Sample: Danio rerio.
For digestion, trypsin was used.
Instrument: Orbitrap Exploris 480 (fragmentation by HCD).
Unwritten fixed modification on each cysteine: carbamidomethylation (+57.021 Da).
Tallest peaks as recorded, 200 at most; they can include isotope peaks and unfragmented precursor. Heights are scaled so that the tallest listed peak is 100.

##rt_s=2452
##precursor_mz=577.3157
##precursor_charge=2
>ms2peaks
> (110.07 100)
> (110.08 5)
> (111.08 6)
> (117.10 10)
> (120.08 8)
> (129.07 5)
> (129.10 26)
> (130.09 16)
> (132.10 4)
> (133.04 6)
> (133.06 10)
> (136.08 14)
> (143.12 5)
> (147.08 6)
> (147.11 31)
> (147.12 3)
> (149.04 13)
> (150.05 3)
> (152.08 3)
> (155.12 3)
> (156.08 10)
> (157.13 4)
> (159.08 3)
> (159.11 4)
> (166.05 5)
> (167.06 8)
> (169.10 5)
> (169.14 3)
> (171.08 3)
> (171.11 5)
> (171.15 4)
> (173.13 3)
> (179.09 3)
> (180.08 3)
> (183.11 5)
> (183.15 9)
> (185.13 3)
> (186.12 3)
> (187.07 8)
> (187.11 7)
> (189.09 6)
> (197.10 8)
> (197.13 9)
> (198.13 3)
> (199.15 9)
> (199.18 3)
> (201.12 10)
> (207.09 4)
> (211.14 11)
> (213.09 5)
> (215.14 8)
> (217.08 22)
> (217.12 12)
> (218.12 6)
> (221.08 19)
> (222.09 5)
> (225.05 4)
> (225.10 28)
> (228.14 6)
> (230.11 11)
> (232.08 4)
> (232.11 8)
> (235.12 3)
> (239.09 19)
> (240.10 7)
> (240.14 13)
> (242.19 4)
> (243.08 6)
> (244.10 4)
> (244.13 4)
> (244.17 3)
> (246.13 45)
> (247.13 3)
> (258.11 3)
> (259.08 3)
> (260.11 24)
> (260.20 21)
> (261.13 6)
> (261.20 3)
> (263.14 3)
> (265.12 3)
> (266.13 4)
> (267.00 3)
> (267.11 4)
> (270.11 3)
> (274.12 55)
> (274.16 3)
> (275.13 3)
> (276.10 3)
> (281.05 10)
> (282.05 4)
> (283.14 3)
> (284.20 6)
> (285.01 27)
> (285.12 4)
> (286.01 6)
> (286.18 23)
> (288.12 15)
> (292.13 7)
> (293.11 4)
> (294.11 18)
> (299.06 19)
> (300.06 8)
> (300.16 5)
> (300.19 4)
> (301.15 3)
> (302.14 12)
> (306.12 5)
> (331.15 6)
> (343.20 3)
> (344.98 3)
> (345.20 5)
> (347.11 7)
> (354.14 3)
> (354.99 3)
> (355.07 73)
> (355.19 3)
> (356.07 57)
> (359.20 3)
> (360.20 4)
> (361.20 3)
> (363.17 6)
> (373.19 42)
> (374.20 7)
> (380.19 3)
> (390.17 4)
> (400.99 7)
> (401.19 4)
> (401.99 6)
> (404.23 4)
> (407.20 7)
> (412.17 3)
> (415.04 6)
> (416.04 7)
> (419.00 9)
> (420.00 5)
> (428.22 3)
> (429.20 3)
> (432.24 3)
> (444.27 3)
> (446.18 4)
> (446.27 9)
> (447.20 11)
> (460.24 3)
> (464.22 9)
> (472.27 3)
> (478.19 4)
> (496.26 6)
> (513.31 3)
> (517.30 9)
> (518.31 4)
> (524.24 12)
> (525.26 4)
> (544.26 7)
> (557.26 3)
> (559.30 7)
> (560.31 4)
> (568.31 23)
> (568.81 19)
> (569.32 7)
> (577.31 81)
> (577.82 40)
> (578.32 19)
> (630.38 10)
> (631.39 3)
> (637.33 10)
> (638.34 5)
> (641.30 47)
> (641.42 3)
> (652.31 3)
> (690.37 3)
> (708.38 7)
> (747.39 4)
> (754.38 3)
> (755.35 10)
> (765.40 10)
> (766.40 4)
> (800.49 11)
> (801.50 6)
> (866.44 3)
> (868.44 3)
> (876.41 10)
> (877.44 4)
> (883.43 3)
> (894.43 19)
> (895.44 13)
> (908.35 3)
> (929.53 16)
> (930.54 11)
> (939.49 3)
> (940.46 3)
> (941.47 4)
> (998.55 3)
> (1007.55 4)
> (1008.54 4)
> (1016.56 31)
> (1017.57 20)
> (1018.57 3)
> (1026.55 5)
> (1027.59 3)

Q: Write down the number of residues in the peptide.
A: The peptide has 11 residues.

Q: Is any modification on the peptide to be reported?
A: Nope.

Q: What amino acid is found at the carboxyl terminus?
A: That is lysine (K).

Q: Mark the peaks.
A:
mz,ion
110.07,immonium H
111.08,immonium H 13C
129.10,y1-H2O
130.09,y1-NH3
147.11,y1
197.10,a2
207.09,b2-H2O
225.10,b2
242.19,y2-H2O
260.20,y2
261.20,y2 13C
284.20,internal-GIL
300.16,internal-EGI
354.14,b3
446.27,y4
517.30,y5
518.31,y5 13C
524.24,b5
568.31,precursor-H2O 2+
568.81,precursor-H2O 2+ 13C
569.32,precursor-H2O 2+ 13C2
577.31,precursor 2+
577.82,precursor 2+ 13C
578.32,precursor 2+ 13C2
630.38,y6
637.33,b6
638.34,b6 13C
690.37,b7-H2O
708.38,b7
747.39,b8-H2O
765.40,b8
766.40,b8 13C
800.49,y8
866.44,a9
876.41,b9-H2O
894.43,b9
895.44,b9 13C
929.53,y9
930.54,y9 13C
998.55,y10-H2O
1016.56,y10
1017.57,y10 13C
1018.57,y10 13C2

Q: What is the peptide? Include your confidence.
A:
* HSEGILAGELK (confidence 99%)

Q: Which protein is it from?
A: Glutamine--fructose-6-phosphate aminotransferase [isomerizing] 1 isoform X1 (gfpt1, A0AC58G7W6), residues 567 to 577 (not unique: other genes encoding it, 1).

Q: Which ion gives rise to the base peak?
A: Peak at m/z 110.07, assigned immonium H: the immonium ion of histidine.

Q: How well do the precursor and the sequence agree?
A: The error is +2.6 ppm, given a calculated m/z of 577.3142.